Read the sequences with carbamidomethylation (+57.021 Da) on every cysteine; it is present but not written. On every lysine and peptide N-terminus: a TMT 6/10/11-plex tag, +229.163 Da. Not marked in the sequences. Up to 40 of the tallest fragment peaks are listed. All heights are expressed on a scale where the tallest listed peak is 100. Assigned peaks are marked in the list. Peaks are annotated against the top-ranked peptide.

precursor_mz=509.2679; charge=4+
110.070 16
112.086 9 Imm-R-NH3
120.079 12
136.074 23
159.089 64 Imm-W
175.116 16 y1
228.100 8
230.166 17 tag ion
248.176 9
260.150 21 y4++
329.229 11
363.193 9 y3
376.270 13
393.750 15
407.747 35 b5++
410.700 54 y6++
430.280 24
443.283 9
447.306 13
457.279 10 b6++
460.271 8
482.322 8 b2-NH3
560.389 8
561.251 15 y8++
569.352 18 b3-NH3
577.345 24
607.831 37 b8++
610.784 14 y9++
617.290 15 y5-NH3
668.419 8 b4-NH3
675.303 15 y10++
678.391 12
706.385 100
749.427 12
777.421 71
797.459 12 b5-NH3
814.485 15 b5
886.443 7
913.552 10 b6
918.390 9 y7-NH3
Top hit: RLSVEVWDWDRTSR (0.99)
Modified residues: only the fixed ones | Chemical formula: C87[13C]4H141N26[15N]O26 | Calculated mass: 2033.0646 Da | Precursor error: -10.8 ppm | Bond coverage: 7 of 13 | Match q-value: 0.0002 | Taxon: Mus musculus | Neutral mass: 2033.042 Da

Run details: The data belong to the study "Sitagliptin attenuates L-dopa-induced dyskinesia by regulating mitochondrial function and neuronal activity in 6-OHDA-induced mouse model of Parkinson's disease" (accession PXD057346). Sample organism: Mus musculus. Sample details: run type: fraction series; material: striatum; mixed conditions: vehicle + L-dopa and sitagliptin + L-dopa; fraction: fraction 09. Proteins were subjected to digestion with trypsin. Spectra were acquired by HCD fragmentation; the instrument was Orbitrap Exploris 240.